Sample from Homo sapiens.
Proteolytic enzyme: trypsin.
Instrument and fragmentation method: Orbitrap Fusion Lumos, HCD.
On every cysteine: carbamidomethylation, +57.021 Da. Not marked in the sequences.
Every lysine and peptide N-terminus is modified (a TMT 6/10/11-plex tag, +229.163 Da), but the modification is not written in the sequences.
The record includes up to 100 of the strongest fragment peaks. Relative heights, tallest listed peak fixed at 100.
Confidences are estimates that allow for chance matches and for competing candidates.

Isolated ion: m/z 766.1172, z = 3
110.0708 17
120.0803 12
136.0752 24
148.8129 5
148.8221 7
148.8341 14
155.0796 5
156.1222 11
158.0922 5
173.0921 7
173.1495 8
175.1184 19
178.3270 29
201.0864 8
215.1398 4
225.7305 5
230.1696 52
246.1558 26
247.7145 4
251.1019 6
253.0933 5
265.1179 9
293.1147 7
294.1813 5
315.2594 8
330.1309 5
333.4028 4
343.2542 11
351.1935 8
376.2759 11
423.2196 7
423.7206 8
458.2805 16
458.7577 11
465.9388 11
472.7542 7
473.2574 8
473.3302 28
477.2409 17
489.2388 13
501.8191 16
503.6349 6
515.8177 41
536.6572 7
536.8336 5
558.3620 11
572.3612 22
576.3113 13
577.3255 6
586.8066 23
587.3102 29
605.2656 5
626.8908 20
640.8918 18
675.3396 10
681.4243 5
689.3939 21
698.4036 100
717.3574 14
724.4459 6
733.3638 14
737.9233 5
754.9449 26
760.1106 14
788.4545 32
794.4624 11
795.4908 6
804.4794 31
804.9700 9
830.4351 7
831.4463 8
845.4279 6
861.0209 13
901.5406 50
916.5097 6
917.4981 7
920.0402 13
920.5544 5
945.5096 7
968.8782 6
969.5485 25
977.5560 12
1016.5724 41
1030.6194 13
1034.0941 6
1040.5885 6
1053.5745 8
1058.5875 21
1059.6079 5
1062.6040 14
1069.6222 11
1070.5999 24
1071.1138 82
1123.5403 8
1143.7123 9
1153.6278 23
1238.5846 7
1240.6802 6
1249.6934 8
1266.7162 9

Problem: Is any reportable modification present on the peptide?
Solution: Negative.

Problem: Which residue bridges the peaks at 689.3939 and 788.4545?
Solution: That is a gap of 99.0606, so it matches valine (V) (residue mass 99.0684).

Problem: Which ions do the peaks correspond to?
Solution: 110.0708 immonium H, 158.0922 y1-NH3, 175.1184 y1, 230.1696 cleaved tag, 253.0933 HD internal, 315.2594 a1, 343.2542 b1, 458.2805 b2, 477.2409 y5, 515.8177 b5^2+, 572.3612 b6^2+, 576.3113 y6, 577.3255 y11^2+, 640.8918 b7^2+, 689.3939 y7, 698.4036 b8^2+, 754.9449 b9^2+, 760.1106 precursor-H2O^3+, 788.4545 y8, 804.4794 b10^2+, 861.0209 b11^2+, 901.5406 y9, 920.0402 y15^2+, 977.5560 y16^2+, 1016.5724 y10, 1030.6194 b5, 1143.7123 b6, 1153.6278 y11, 1249.6934 y12-NH3, 1266.7162 y12

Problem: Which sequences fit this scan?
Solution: LDKSQIHDIVLVGGSTR, 0.99

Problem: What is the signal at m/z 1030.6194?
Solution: m/z 1030.6194 is b5: the first 5 residues (LDKSQ), charge 1+.

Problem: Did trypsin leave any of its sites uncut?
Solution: 1 left uncut: after K3.

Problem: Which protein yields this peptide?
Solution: Heat shock cognate 71 kDa protein (HSPA8, P11142), residues 326 to 342.